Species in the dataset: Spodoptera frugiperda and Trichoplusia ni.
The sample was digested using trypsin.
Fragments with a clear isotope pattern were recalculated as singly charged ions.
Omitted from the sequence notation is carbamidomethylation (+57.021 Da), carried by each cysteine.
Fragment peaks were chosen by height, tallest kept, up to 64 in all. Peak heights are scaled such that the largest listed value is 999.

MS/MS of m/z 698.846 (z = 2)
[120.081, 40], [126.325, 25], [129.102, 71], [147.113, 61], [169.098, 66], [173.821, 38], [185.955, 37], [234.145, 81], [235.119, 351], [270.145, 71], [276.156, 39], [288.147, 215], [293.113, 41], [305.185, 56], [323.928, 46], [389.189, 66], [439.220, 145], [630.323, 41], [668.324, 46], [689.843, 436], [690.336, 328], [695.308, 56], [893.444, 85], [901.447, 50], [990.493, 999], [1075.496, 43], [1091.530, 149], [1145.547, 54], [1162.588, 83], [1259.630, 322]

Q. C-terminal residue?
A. K, lysine.

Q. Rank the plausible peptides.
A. HPATPPQFSEASK (prob. 0.99)

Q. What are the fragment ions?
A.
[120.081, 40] F immonium, [126.325, 25] none, [129.102, 71] y1-H2O, [147.113, 61] y1, [169.098, 66] int(PA), [173.821, 38] none, [185.955, 37] none, [234.145, 81] y2, [235.119, 351] b2, [270.145, 71] int(PAT), [276.156, 39] none, [288.147, 215] b3-H2O, [293.113, 41] none, [305.185, 56] y3, [323.928, 46] none, [389.189, 66] b4-H2O, [439.220, 145] none, [630.323, 41] y12++, [668.324, 46] y6, [689.843, 436] precursor-H2O++, [690.336, 328] precursor-NH3++, [695.308, 56] none, [893.444, 85] y8, [901.447, 50] none, [990.493, 999] y9, [1075.496, 43] b10-NH3, [1091.530, 149] y10, [1145.547, 54] b11-H2O, [1162.588, 83] y11, [1259.630, 322] y12